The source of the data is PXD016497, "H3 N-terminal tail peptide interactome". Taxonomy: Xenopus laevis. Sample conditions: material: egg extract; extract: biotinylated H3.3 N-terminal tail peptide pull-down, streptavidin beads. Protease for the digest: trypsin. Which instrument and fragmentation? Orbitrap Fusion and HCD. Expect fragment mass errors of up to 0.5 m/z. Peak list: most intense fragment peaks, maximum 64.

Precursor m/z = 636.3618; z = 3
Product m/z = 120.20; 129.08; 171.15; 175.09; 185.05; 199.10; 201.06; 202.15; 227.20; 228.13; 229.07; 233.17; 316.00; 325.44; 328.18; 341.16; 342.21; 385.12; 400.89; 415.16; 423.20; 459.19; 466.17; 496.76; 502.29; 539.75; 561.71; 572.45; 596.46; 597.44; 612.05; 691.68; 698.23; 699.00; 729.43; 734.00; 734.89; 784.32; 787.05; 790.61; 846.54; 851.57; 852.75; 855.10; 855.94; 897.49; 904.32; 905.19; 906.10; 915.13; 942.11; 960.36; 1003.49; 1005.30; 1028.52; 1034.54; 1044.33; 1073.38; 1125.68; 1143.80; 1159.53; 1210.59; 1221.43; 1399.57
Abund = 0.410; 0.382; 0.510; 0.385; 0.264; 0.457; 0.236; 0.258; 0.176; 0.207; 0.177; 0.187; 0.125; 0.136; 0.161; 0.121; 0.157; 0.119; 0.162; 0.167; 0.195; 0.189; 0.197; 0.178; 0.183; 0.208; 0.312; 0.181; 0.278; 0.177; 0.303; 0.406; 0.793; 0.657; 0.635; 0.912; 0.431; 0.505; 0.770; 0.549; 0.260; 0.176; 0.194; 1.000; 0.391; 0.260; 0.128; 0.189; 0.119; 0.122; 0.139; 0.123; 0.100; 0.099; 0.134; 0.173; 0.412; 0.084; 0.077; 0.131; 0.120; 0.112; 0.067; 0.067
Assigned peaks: 171.15 a2, 175.09 y1, 199.10 b2, 328.18 b3, 400.89 y6^2+, 423.20 b4-H2O, 466.17 y12^3+, 496.76 b10^2+, 698.23 y12^2+, 734.00 y13^2+, 790.61 y14^2+, 855.10 y15^2+, 897.49 y7-H2O, 904.32 y16^2+, 1028.52 y8
Putative peptide: VVEIAPAAQLDLQLRDR
ID confidence: high
Other possibilities: nothing close
Mods: none
Chemical formula: C83H143N25O26
Calculated monoisotopic mass: 1906.0636 Da
Precursor error: -0.0 ppm
Explained intensity: 34%
Backbone bonds with an ion: 9 of 16
Organism: Xenopus laevis
Neutral mass: 1906.064 Da